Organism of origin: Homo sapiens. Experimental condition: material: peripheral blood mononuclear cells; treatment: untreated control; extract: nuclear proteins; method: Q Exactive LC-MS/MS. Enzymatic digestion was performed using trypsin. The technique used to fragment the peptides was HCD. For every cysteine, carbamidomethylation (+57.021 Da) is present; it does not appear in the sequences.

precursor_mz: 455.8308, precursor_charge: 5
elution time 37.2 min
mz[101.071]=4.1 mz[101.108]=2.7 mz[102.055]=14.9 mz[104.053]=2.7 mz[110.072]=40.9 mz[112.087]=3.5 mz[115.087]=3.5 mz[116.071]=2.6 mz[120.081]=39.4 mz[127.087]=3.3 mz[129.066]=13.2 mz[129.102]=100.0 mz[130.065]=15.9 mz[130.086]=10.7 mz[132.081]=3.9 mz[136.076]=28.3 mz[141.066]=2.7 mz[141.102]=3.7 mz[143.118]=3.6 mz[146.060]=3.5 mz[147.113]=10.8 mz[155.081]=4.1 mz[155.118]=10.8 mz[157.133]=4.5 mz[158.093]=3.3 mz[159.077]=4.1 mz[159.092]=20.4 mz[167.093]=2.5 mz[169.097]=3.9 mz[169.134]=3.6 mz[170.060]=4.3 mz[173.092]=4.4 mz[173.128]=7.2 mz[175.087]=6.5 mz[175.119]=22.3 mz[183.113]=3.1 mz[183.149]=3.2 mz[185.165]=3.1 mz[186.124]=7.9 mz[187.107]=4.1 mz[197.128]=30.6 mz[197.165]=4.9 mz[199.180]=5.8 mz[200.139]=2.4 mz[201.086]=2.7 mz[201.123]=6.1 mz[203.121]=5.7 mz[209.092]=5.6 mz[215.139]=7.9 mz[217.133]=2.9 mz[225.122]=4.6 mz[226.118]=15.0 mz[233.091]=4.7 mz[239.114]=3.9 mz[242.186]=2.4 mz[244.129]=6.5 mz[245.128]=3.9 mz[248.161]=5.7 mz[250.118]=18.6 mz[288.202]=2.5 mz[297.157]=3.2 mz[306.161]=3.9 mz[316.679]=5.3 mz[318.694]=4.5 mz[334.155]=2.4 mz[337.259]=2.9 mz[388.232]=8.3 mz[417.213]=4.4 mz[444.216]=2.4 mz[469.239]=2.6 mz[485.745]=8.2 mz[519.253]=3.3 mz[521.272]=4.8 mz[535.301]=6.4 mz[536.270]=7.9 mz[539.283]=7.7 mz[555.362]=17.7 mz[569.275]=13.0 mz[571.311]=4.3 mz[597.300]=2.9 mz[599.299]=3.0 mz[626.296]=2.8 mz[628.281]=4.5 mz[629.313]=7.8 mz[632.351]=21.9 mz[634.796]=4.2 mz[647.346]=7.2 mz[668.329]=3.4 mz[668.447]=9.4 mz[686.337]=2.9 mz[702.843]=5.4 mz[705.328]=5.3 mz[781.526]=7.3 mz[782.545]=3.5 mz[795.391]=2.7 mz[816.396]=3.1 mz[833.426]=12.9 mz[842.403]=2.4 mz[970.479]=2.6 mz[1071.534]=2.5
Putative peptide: EIDKAEGKFWTHWNRETK
Confidence in the match: 99%
Modifications: none
Calculated mass: 2274.1182 Da
Error: -0.2 ppm
Share of listed intensity explained: 42%
Bonds covered: 10 of 17
Residues whose order the peaks leave open: E1-K4, A5-E6, G7-K8, N14-E16
Labelled peaks: y1+ +K 147.113, y2+ +T 248.161, y5+ +NRE 647.346, y6+ +W 833.426, y6++ 417.213, y7+ +H 970.479, y7++ 485.745, y8+ +T 1071.534, y8++ 536.270, y9++ +W 629.313, y10++ +F 702.843, y14+++ 597.300, b6+ 686.337, y1-H2O+ 129.102, y1-NH3+ 130.086, y2-NH3++ 116.071, y6-NH3+ 816.396, b2-H2O+ 225.122, b5-H2O+ 539.283, b6-H2O+ 668.329, a1+ 102.055, a2+ 215.139, imm K 101.108, imm H 110.072, imm R-NH3 112.087, imm F 120.081, imm W 159.092